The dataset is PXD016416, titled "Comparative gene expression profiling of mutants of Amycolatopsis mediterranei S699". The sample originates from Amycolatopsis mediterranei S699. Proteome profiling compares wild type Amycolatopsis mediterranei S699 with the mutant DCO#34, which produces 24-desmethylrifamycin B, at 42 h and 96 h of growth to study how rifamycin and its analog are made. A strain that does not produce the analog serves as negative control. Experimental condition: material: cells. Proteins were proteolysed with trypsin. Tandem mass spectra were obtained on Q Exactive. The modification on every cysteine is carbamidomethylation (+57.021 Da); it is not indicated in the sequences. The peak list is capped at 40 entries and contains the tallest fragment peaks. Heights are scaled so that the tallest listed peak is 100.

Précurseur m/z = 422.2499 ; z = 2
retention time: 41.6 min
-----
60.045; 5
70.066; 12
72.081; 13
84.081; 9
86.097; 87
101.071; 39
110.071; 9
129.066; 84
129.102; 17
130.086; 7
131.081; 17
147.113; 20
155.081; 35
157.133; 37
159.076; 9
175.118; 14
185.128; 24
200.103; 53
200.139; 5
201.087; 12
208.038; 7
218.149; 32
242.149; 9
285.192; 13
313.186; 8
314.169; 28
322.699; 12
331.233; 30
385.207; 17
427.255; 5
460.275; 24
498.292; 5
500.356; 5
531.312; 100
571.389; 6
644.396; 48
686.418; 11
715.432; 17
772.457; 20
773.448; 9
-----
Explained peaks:
  147.11 y1 +K
  218.15 y2 +A
  331.23 y3 +L
  460.28 y4 +E
  531.31 y5 +A
  644.40 y6 +L
  322.70 y6++
  715.43 y7 +A
  772.46 y8 +G
  129.07 b2 +AG
  200.10 b3 +A
  313.19 b4 +L
  129.10 y1-H2O
  130.09 y1-NH3
  200.14 y2-H2O
  101.07 a2
  285.19 a4
  157.13 internal-AL-CO
  185.13 internal-AL
  201.09 internal-AE
  242.15 internal-GAL
  314.17 internal-LAE
  385.21 internal-ALAE
  427.26 internal-LAEL
  84.08 immonium K-NH3
  86.10 immonium L/I
Proposed sequence: AGALAELAK
Match confidence: 99%
Elemental formula: C37H66N10O12 | Monoisotopic mass: 842.4862 Da | Error: -1.1 ppm | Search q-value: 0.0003 | Protein's organism: Amycolatopsis mediterranei | Neutral mass: 842.485 Da | Order not shown by the fragments: none